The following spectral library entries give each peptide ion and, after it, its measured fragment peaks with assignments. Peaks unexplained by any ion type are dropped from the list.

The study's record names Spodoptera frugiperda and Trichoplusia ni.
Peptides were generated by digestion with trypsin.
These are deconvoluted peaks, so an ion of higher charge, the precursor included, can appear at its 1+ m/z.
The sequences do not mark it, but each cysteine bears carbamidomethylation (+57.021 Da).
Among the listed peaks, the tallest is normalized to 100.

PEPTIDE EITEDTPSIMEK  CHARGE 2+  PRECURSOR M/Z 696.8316
129.10	2	y1-H2O
130.09	2	y1-NH3
147.11	7	y1
167.08	2	internal PS-H2O
185.09	7	internal PS
203.10	19	internal TE-CO
213.09	7	internal TE-H2O
215.14	100	a2
217.08	6	internal DT
225.12	11	b2-H2O
231.10	21	internal TE
243.13	19	b2
258.15	7	y2-H2O
276.16	12	y2
280.17	6	internal PSI-H2O
298.18	10	internal PSI
326.17	19	b3-H2O
328.11	3	internal TED-H2O
344.18	4	b3
346.12	19	internal TED
374.17	2	internal IME
407.20	30	y3
429.22	3	internal PSIM
447.17	7	internal TEDT
520.28	9	y4
558.26	9	internal PSIME
607.32	2	y5
671.29	3	b6-H2O
686.36	3	y6-H2O
704.37	88	y6
805.42	39	y7
902.43	7	y8-H2O
903.42	3	y8-NH3
920.44	68	y8
1031.47	7	y9-H2O
1049.48	37	y9
1132.53	11	y10-H2O
1150.53	87	y10
Match confidence: almost certain